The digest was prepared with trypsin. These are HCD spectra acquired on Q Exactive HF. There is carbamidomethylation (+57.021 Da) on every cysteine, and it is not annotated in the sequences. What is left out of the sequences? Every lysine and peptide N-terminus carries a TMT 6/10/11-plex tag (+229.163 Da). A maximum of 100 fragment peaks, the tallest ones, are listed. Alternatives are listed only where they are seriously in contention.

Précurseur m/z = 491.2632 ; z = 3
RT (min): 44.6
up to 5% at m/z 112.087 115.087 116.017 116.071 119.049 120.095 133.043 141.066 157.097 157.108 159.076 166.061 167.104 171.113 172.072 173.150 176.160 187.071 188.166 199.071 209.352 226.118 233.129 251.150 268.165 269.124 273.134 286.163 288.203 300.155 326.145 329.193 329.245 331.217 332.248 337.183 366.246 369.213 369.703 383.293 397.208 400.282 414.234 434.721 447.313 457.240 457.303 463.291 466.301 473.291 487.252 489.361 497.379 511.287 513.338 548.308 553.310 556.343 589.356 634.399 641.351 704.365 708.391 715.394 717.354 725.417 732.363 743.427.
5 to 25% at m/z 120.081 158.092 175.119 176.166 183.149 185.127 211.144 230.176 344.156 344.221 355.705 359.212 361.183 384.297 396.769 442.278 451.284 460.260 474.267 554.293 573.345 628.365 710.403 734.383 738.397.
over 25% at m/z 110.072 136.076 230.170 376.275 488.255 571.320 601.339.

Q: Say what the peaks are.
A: 175.12 y1 +R | 361.18 y3 +GE | 474.27 y4 +L | 571.32 y5 +P | 286.16 y5++ | 734.38 y6 +Y | 359.21 b1 +E | 488.26 b2 +E | 601.34 b3 +L | 738.40 b4 +H | 369.70 b4++ | 157.11 y1-H2O | 158.09 y1-NH3 | 344.16 y3-NH3 | 457.24 y4-NH3 | 553.31 y5-H2O | 554.29 y5-NH3 | 717.35 y6-NH3 | 331.22 a1 | 460.26 a2 | 573.35 a3 | 710.40 a4 | 159.08 internal GE-CO | 171.11 internal LG | 183.15 internal PL-CO | 187.07 internal GE | 211.14 internal PL | 251.15 internal LH | 268.17 internal PLG | 300.16 internal LGE | 397.21 internal PLGE | 110.07 H immonium | 112.09 R-NH3 immonium | 136.08 Y immonium | 230.17 intact tag

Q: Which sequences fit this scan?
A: EELHYPLGER [0.99]

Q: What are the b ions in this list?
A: b1, b2, b3 and b4.

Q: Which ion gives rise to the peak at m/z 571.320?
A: The peak at m/z 571.320 is y5: the last 5 residues (PLGER), charge 1+.

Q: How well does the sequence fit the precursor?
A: Computed m/z 491.2629, giving +0.5 ppm error.

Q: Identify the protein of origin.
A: Reticulocalbin-2 (RCN2, Q14257), residues 26 to 35.